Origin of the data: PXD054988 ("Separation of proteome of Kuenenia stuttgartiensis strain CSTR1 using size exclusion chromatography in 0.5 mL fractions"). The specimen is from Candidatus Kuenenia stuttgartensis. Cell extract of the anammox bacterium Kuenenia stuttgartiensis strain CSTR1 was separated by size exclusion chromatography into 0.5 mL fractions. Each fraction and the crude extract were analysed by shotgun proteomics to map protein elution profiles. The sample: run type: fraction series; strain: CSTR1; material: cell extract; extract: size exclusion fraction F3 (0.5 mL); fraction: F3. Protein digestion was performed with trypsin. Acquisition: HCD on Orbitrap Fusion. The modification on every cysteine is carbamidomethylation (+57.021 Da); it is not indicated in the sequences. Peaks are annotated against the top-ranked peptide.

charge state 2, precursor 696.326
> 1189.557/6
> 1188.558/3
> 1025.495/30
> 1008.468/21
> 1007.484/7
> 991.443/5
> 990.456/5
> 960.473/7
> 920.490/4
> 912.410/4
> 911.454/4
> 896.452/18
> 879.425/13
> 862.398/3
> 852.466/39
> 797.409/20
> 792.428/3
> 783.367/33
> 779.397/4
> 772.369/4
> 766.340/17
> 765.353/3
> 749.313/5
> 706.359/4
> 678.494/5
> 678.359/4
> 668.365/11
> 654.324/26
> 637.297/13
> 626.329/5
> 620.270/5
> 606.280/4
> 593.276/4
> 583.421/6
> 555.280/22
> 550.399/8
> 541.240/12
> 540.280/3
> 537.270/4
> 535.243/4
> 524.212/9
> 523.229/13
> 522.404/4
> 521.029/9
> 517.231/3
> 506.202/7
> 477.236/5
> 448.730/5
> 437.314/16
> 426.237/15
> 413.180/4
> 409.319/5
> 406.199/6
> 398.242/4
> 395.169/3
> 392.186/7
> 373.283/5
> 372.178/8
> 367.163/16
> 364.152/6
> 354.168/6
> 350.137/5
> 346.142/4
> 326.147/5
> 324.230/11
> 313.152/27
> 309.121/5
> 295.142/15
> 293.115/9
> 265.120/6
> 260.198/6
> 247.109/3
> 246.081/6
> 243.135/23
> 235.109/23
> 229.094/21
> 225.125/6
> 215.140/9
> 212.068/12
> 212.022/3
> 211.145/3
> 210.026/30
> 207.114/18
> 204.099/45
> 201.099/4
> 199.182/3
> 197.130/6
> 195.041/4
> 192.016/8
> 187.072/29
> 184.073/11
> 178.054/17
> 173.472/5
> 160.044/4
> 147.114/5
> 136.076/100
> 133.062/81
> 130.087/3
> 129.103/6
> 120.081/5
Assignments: 133.06 y1, 204.10 y2, 367.16 y3, 229.09 b2, 326.15 b3, 413.18 b4, 541.24 b5, 654.32 b6, 783.37 b7, 896.45 b8, 1025.50 b9, 1188.56 b10, 187.07 y2-NH3, 350.14 y3-NH3, 212.07 b2-NH3, 309.12 b3-NH3, 395.17 b4-H2O, 523.23 b5-H2O, 524.21 b5-NH3, 637.30 b6-NH3, 765.35 b7-H2O, 766.34 b7-NH3, 879.43 b8-NH3, 1007.48 b9-H2O, 1008.47 b9-NH3, 201.10 a2, 626.33 a6, 207.11 internal YA-CO, 215.14 internal IE-CO, 225.13 internal IE-H2O, 235.11 internal YA, 243.14 internal IE, 265.12 internal EY-CO, 293.12 internal EY, 295.14 internal PSQ-H2O, 313.15 internal PSQ, 346.14 internal EYA-H2O, 354.17 internal ELE-H2O, 364.15 internal EYA, 372.18 internal ELE, 406.20 internal LEY, 426.24 internal PSQI, 477.24 internal LEYA, 535.24 internal ELEY, 555.28 internal PSQIE, 668.37 internal PSQIEL, 136.08 imm(Y)
Best match: NNPSQIELEYAN
ID confidence: 99%
PTMs: none
Molecular formula: C59H90N16O23
Explained intensity: 68%
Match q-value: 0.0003
Protein match: Putative hydroxylamine oxidoreductase hao (hao, Q1Q5N7)
Organism: Kuenenia stuttgartiensis
Measured neutral mass: 1390.637 Da
Peptide ends: one end was not made by the enzyme
Stretches of unproven order: none